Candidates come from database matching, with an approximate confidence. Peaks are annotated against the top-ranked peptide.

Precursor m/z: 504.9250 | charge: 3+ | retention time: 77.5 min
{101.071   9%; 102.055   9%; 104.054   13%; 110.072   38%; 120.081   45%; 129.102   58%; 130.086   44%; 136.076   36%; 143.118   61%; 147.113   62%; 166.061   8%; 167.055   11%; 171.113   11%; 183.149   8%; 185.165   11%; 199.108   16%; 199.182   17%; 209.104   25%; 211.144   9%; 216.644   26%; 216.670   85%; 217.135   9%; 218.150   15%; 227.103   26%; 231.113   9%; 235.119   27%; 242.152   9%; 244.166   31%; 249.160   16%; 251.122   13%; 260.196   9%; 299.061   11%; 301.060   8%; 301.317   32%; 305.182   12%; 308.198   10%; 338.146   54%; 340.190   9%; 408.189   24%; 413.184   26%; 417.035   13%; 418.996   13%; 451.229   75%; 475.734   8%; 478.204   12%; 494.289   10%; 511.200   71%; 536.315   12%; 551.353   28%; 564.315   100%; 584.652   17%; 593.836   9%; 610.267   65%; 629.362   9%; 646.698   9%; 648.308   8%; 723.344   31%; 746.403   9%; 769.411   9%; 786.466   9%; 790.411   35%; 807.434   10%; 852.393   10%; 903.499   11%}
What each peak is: 147.11: y1 | 218.15: y2 | 305.18: y3 | 408.19: y4 | 511.20: y5 | 610.27: y6 | 723.34: y7 | 852.39: y8 | 209.10: b2 | 338.15: b3 | 451.23: b4 | 564.32: b5 | 790.41: b7 | 903.50: b8 | 648.31: b12 2+ | 129.10: y1-H2O | 130.09: y1-NH3 | 536.32: a5 | 183.15: internal-LP-CO | 199.11: internal-PE-CO | 211.14: internal-LP | 227.10: internal-PE | 102.06: Imm-E | 110.07: Imm-H
Proposed sequence: AHEILPELVCCSAK (prob. 99%)
Modifications: none | Precursor error: +3.7 ppm | Bonds covered: 12 of 13 | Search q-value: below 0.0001 | Order taken from the database: A1-H2

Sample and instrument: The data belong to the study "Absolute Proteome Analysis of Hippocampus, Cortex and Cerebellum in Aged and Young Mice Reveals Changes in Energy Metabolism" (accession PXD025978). Species: Mus musculus. Experimental condition: strain: C57BL/10J; extract: SDS lysate, MED FASP LysC and trypsin digest. Protein cleavage by trypsin. Instrument: Q Exactive HF (fragmentation by HCD).